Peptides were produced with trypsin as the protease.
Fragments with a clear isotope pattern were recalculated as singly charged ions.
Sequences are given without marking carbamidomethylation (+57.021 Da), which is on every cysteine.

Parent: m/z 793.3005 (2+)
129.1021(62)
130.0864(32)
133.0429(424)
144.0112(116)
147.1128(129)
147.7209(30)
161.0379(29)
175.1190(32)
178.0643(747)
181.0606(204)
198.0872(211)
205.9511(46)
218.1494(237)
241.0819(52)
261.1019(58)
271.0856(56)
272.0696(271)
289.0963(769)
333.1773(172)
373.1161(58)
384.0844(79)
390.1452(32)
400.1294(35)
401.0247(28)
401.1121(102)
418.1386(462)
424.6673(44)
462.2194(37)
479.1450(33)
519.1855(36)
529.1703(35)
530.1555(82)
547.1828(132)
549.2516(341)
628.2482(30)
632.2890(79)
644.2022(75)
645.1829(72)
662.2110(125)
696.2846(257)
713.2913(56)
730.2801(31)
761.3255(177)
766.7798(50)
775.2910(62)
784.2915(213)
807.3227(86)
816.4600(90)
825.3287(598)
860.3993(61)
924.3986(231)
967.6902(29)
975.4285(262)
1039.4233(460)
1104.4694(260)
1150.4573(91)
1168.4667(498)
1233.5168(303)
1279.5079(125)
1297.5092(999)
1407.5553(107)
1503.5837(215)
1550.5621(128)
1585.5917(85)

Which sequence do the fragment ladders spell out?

For precursor m/z 793.3005 and charge 2+: neutral mass 1584.586 Da.

The y ladder begins at 19.018 (water plus a proton) and is read from the C-terminus:
y1 147.1128: +128.0950 = K
y2 218.1494: +71.0366 = A
y3 333.1773: +115.0279 = D
y4 462.2194: +129.0421 = E
y5 549.2516: +87.0322 = S
y6 696.2846: +147.0330 = M(+15.99)
y7 825.3287: +129.0441 = E
y8 924.3986: +99.0699 = V
y9 1039.4233: +115.0247 = D
y10 1168.4667: +129.0434 = E
y11 1297.5092: +129.0425 = E
From the final y ion to the full peptide (MH+): 288.08 = perhaps C(+57.02) + Q (order unknown)

The b ions, taken from the N-terminus, build up from a proton (1.007):
b2 289.0963: +288.0890 = perhaps C(+57.02) + Q (order unknown)
b3 418.1386: +129.0423 = E
b4 547.1828: +129.0442 = E
b5 662.2110: +115.0282 = D

What the steps support is [288.0890 Da]EEDVEM(ox)SEDAK; they leave the rest open.

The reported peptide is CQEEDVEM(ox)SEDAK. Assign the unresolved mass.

288.0890 = C(cam)Q (calculated 288.089)
Whole peptide: calculated 1584.592 Da, measured 1584.586.

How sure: 99%
Peak labels:
129.1021	y1-H2O
130.0864	y1-NH3
133.0429	a1
147.1128	y1
218.1494	y2
261.1019	a2
271.0856	b2-H2O
272.0696	b2-NH3
289.0963	b2
333.1773	y3
390.1452	a3
400.1294	b3-H2O
401.1121	b3-NH3
418.1386	b3
462.2194	y4
479.1450	internal M(ox)SED
519.1855	a4
529.1703	b4-H2O
530.1555	b4-NH3
547.1828	b4
549.2516	y5
632.2890	y6-CH4SO
644.2022	b5-H2O
645.1829	b5-NH3
662.2110	b5
696.2846	y6
713.2913	y12^2
761.3255	y7-CH4SO
784.2915	p-H2O^2
807.3227	y7-H2O
825.3287	y7
860.3993	y8-CH4SO
924.3986	y8
975.4285	y9-CH4SO
1039.4233	y9
1104.4694	y10-CH4SO
1150.4573	y10-H2O
1168.4667	y10
1233.5168	y11-CH4SO
1279.5079	y11-H2O
1297.5092	y11
1407.5553	y12-H2O
1585.5917	p